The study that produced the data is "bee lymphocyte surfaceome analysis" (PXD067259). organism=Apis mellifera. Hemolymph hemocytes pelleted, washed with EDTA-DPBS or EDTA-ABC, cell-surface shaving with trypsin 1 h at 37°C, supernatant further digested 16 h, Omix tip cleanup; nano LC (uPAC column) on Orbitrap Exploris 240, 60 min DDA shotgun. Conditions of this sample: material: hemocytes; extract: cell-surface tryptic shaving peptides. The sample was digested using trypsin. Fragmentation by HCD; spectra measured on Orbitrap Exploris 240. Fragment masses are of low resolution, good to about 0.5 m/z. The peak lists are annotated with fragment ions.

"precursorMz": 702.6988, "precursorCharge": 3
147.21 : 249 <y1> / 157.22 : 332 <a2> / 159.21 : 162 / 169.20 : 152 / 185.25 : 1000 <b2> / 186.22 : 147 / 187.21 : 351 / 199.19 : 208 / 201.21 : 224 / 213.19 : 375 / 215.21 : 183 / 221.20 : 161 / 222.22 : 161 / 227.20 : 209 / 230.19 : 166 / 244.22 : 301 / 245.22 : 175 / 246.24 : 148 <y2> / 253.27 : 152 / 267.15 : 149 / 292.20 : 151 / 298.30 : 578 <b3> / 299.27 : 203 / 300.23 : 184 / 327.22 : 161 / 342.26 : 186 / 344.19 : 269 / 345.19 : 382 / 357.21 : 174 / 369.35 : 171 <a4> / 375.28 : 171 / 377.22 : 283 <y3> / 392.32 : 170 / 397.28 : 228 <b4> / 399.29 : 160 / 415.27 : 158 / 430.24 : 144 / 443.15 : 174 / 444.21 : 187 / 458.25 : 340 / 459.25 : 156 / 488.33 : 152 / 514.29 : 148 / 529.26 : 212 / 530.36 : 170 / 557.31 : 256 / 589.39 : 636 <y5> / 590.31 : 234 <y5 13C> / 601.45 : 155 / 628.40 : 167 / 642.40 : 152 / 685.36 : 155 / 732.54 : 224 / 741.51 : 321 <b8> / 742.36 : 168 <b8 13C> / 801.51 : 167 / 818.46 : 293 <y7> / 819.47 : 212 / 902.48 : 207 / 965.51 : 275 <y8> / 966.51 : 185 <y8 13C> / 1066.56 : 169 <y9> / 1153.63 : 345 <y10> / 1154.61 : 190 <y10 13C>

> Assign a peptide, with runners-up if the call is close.
LALVTGGEIVSTFDNPDMVK
Conf.: secure

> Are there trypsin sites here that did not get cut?
Missed sites: 0.